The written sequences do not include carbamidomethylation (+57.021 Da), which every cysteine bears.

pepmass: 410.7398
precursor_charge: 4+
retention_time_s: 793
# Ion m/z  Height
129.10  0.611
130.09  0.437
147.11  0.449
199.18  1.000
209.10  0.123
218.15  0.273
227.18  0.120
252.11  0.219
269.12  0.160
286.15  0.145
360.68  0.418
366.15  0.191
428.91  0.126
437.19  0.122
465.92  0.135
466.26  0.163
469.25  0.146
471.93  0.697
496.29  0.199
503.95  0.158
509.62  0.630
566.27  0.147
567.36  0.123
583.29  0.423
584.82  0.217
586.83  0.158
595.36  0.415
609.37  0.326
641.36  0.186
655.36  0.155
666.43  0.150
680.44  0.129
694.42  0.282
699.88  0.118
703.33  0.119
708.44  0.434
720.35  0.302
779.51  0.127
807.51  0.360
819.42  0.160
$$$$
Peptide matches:
- LIERPIVVHNNHAK, very high
PTMs: none; Error: -1.0 ppm; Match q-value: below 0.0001; Organism: Aliivibrio salmonicida; Neutral mass: 1638.930 Da; Order taken from the database: R4-P5, I6-V7, N11-H12
Identified fragments:
147.11	y1
218.15	y2
469.25	y4
583.29	y5
720.35	y6
360.68	y6++
819.42	y7
428.91	y11+++
471.93	y12+++
509.62	y13+++
227.18	b2
609.37	b5
129.10	y1-H2O
130.09	y1-NH3
566.27	y5-NH3
703.33	y6-NH3
199.18	a2
209.10	internal-HA
252.11	internal-HN
286.15	internal-ER
366.15	internal-HNN
437.19	internal-NNHA
496.29	internal-IERP

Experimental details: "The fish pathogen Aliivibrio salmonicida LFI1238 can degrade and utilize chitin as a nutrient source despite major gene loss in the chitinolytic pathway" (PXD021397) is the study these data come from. Organism: Aliivibrio salmonicida LFI1238. Proteolytic enzyme: trypsin. MS/MS on Q Exactive, fragmentation by HCD.